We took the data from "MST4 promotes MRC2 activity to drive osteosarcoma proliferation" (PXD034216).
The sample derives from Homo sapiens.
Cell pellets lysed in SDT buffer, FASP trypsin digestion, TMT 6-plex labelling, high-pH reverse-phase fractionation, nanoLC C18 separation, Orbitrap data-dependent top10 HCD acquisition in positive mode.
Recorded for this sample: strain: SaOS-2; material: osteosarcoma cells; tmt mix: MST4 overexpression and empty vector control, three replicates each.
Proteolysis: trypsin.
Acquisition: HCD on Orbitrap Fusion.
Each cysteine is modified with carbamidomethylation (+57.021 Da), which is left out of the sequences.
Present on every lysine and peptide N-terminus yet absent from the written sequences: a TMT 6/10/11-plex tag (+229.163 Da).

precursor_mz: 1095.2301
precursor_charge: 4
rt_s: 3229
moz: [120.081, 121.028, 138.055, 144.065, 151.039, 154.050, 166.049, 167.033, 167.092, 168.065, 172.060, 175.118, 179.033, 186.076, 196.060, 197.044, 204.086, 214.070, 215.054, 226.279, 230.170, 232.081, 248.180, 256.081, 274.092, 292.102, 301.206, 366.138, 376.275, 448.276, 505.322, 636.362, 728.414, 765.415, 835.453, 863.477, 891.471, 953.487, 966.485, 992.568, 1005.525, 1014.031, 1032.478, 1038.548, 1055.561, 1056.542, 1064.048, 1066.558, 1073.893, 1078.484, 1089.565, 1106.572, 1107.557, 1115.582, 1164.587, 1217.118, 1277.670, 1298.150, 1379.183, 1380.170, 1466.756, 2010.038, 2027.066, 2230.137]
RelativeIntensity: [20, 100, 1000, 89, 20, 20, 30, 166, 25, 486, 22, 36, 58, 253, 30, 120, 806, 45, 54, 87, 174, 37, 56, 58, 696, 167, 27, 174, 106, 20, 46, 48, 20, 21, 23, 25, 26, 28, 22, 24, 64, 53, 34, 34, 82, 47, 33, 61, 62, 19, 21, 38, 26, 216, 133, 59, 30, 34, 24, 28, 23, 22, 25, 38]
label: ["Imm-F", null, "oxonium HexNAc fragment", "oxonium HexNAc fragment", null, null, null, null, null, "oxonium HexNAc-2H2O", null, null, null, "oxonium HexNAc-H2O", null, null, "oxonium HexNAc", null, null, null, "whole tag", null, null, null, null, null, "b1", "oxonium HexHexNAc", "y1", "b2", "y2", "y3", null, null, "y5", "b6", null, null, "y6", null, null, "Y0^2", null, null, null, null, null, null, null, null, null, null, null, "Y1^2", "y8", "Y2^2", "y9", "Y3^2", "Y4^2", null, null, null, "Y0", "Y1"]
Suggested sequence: AFNSTLPTMAQMEK, glycosylated (about 2351 Da of glycan, composition uncertain)
Reliability: 0.90
Alternative assignments: none found
Measured neutral mass: 4376.891 Da